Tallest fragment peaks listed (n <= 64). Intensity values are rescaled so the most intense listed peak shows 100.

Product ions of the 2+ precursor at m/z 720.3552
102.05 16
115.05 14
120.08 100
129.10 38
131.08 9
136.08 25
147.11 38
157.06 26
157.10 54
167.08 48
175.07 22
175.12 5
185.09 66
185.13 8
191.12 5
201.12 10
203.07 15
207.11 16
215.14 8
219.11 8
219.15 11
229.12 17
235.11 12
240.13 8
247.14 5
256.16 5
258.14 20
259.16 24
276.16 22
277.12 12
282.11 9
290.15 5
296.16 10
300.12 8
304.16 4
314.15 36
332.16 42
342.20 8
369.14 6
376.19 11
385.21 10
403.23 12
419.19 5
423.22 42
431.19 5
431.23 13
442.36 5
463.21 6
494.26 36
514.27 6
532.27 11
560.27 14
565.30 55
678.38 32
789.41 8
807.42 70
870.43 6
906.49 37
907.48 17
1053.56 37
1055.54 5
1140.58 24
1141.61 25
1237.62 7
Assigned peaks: 147.11 y(1) +K | 276.16 y(2) +E | 423.22 y(3) +F | 494.26 y(4) +A | 565.30 y(5) +A | 678.38 y(6) +I | 807.42 y(7) +E | 906.49 y(8) +V | 1053.56 y(9) +F | 1140.58 y(10) +S | 203.07 b(2) +SD | 300.12 b(3) +P | 129.10 y(1)-H2O | 258.14 y(2)-H2O | 789.41 y(7)-H2O | 282.11 b(3)-H2O | 369.14 b(4)-H2O | 175.07 a(2) | 157.10 int. PS-CO | 167.08 int. PS-H2O | 185.09 int. PS | 185.13 int. IA | 191.12 int. AF-CO | 201.12 int. VE-CO | 207.11 int. SF-CO | 219.11 int. AF | 219.15 int. FV-CO | 229.12 int. VE | 235.11 int. SF | 247.14 int. FV | 256.16 int. IAA | 277.12 int. FE | 290.15 int. AAF | 314.15 int. PSF-H2O | 332.16 int. PSF | 342.20 int. VEI | 376.19 int. FVE | 385.21 int. EIAA | 403.23 int. IAAF | 419.19 int. AAFE | 431.23 int. PSFV | 560.27 int. PSFVE | 102.05 imm. E | 120.08 imm. F
Call: SDPSFVEIAAFEK - 99%
Mods: none; Elemental formula: C66H98N14O22; Monoisotopic mass: 1438.6980 Da; Mass error: -1.5 ppm; Bond coverage: 11 of 12; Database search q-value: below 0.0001; From protein: Methyl-accepting chemotaxis protein (HMPREF9195_00046, A0AA87NS63); Residues the ladder does not order: S1-D2

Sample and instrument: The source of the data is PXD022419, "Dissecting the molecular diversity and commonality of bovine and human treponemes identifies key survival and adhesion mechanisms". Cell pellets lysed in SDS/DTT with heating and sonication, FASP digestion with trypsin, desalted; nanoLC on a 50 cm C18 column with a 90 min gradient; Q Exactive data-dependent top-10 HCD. Digest: trypsin. Spectrometer: Q Exactive.